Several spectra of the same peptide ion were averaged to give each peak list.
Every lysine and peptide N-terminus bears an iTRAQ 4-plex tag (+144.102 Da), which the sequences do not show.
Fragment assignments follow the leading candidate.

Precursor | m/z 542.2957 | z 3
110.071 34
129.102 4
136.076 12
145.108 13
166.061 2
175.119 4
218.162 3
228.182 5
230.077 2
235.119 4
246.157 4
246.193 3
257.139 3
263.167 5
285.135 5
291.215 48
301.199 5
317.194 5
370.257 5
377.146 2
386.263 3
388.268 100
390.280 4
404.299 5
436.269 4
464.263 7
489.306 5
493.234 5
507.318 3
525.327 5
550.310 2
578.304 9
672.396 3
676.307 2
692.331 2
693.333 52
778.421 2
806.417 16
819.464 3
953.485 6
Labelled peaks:
110.07	imm H
145.11	tag ion
218.16	a1
230.08	internal ND
235.12	internal HP
246.16	b1
257.14	internal FH-CO
263.17	y3++
285.14	internal FH
291.22	y1
317.19	b2
370.26	y2-H2O
377.15	internal FND
388.27	y2
436.27	a3
464.26	b3
507.32	y3-H2O
525.33	y3
550.31	a4
578.30	b4
672.40	y4
676.31	b5-NH3
693.33	b5
778.42	a6
806.42	b6
819.46	y5
953.49	b7
Leading candidate: TAFNDIFFHPK [0.99]
Modified residues: only the fixed ones | Molecular formula: C73[13C]6H113N17[15N]2O18 | Theoretical neutral mass: 1623.8653 Da | Share of listed intensity explained: 86%

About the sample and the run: Sample origin: Plasmodium falciparum. Fragmentation = HCD.